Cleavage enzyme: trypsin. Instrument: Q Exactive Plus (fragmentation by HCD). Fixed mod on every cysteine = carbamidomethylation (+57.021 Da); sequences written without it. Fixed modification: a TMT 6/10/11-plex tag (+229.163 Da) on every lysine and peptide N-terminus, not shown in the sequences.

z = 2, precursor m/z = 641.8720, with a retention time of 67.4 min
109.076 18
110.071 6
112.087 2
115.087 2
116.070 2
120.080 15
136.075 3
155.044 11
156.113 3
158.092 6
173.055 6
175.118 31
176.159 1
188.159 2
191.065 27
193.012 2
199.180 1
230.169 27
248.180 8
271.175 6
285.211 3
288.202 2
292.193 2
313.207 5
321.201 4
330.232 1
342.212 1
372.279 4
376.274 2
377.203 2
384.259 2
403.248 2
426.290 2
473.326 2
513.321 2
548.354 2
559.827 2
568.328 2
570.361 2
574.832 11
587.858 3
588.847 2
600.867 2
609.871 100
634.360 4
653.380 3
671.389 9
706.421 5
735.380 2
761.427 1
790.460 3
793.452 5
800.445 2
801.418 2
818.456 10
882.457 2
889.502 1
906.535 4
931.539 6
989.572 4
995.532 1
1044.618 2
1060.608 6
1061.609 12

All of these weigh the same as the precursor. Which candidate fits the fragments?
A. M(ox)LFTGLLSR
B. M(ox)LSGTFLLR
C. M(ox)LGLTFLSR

Answer B: M(ox)LSGTFLLR.

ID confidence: 0.99
Fragment matches: imm(R-NH3) = 112.087, imm(F) = 120.080, y1-NH3 = 158.092, y1 = 175.118, whole tag = 230.169, y2-NH3 = 271.175, y2 = 288.202, b1 = 377.203, y3-NH3 = 384.259, b2-CH4SO = 426.290, b3-CH4SO = 513.321, y4 = 548.354, p-CH4SO^2 = 609.871, b5-CH4SO = 671.389, y6 = 706.421, b5 = 735.380, y7 = 793.452, b6-CH4SO = 818.456, b6 = 882.457, y8-NH3 = 889.502, y8 = 906.535, b7-CH4SO = 931.539, b7 = 995.532, b8-CH4SO = 1044.618